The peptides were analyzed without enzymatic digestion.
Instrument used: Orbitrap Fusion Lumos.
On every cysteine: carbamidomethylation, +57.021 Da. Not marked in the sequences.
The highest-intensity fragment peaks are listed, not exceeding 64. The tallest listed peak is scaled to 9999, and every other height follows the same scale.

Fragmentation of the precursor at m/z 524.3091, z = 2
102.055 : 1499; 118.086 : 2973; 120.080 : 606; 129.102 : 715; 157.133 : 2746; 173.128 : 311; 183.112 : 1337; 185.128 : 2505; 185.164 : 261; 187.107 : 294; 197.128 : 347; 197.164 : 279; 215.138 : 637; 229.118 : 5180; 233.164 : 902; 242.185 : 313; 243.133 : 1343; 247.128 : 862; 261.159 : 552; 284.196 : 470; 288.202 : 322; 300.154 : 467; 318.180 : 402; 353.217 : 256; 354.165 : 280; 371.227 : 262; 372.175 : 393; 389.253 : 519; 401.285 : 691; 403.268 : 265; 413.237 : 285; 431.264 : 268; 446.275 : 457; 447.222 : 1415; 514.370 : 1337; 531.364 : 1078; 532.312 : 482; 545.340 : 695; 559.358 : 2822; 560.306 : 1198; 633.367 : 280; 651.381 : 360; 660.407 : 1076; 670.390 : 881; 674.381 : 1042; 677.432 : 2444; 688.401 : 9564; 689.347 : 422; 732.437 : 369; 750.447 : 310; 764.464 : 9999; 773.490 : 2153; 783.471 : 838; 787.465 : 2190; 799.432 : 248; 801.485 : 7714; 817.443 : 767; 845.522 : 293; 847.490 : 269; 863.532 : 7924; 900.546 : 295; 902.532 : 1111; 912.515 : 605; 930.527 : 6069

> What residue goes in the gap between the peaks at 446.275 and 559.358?
It works out to 113.083, which fits leucine or isoleucine (L/I) (residue mass 113.084).

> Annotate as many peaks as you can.
102.055 [E immonium] | 118.086 [y1] | 120.080 [F immonium] | 215.138 [internal IE-28] | 229.118 [y2-18] | 233.164 [internal LF-28] | 242.185 [b2] | 243.133 [internal IE] | 247.128 [y2] | 261.159 [internal LF] | 300.154 [internal GIE] | 318.180 [internal LFG] | 354.165 [internal EIE-18] | 372.175 [internal EIE] | 389.253 [b3] | 413.237 [internal GIEI] | 431.264 [internal LFGI] | 446.275 [b4] | 447.222 [internal FGIE] | 531.364 [a5] | 559.358 [b5] | 660.407 [a6] | 670.390 [b6-18] | 688.401 [b6] | 773.490 [a7] | 783.471 [b7-18] | 801.485 [b7] | 902.532 [a8] | 912.515 [b8-18] | 930.527 [b8]

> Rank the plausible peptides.
KLFGIEIEV
Reliability: confident